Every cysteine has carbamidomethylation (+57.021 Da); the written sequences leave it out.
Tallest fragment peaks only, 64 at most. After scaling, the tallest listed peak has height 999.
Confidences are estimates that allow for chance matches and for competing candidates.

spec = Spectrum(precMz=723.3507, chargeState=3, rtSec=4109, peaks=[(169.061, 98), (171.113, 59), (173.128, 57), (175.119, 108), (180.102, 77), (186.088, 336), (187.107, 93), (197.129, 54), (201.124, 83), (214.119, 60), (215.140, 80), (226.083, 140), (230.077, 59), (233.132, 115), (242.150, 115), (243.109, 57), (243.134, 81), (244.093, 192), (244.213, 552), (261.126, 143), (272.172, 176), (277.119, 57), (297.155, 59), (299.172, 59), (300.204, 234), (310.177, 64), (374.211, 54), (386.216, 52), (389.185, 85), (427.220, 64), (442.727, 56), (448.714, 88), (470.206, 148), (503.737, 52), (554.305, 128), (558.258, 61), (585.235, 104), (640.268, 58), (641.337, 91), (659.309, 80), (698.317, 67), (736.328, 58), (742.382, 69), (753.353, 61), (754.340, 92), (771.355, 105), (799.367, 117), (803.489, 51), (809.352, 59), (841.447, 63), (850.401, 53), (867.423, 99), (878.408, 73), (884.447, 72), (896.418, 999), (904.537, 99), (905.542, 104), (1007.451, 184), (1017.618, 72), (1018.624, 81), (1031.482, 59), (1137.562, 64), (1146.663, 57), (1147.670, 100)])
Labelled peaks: 310.177 y2, 470.206 y3, 585.235 y4, 698.317 y5, 799.367 y6, 896.418 y7, 448.714 y7^2, 1137.562 y9, 244.093 b2, 884.447 b8, 1031.482 b9, 878.408 y7-18, 1007.451 y8-17, 503.737 y8-18^2, 226.083 b2-18, 640.268 b6-18, 753.353 b7-18, 754.340 b7-17, 867.423 b8-17, 374.211 int. LIM[Oxidation], 389.185 int. M[Oxidation]IQ, 427.220 int. PTLD
First choice: ENVNNSLIM[Oxidation]IQPTLDCYK
Reliability: 99%
Other candidates: none close
Modifications: oxidation on M9
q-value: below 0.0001
Probably co-isolated: GQIEITSETLLIK [z=2] - 186.088 b2, 299.172 b3, 803.489 y7, 904.537 y8, 1017.618 y9, 1146.663 y10

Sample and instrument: The sample originates from Entamoeba histolytica HM-1:IMSS. Sample details: strain: HM-1:IMSS; material: trophozoites; genotype: HA-EhRacM overexpression; treatment: DSP crosslinking; medium: BIS medium; extract: anti-HA co-immunoprecipitation eluate. Peptides were generated by digestion with trypsin. Measured on Orbitrap Fusion Lumos.